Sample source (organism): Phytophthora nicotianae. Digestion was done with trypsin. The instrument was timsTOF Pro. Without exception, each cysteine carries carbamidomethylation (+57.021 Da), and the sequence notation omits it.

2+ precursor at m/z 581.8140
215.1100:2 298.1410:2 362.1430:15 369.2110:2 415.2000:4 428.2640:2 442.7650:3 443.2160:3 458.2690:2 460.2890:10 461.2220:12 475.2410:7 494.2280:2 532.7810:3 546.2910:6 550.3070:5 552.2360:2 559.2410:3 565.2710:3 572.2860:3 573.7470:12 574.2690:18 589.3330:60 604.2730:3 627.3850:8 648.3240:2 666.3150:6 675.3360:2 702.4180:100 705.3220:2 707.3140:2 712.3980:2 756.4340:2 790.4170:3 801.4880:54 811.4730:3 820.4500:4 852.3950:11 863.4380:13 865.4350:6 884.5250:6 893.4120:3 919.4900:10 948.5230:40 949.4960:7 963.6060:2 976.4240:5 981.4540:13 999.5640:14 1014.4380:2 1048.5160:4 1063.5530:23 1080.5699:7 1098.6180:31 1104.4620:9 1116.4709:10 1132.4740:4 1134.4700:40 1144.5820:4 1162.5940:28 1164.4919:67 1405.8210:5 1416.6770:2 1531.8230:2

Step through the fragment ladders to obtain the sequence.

Neutral mass 1161.613 Da (precursor m/z 581.8140, 2+).

Take water plus a proton (19.018) as the start and read the y series from the C-terminus:
y? 460.2890: +441.2712 = a gap that this step does not resolve
y? 589.3330: +129.0440 = E
y? 702.4180: +113.0850 = L/I
y? 801.4880: +99.0700 = V
y? 948.5230: +147.0350 = M(+15.99)
y? 1063.5530: +115.0300 = D
Beyond the last y ion, up to the whole peptide (MH+): 99.07 = V

What the steps support is VDM(ox)VLE(441.2712 Da); they leave the rest open. Each L may be isoleucine.

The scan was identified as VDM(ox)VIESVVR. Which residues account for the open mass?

SVVR weighs 441.270, for the gap of 441.2712.
Calculated mass 1161.606 Da; observed 1161.613 Da.

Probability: 99%
Annotation:
298.14 → b3-CH4SO
362.14 → b3
460.29 → y4
589.33 → y5
702.42 → y6
801.49 → y7
884.53 → y8-CH4SO
948.52 → y8
1063.55 → y9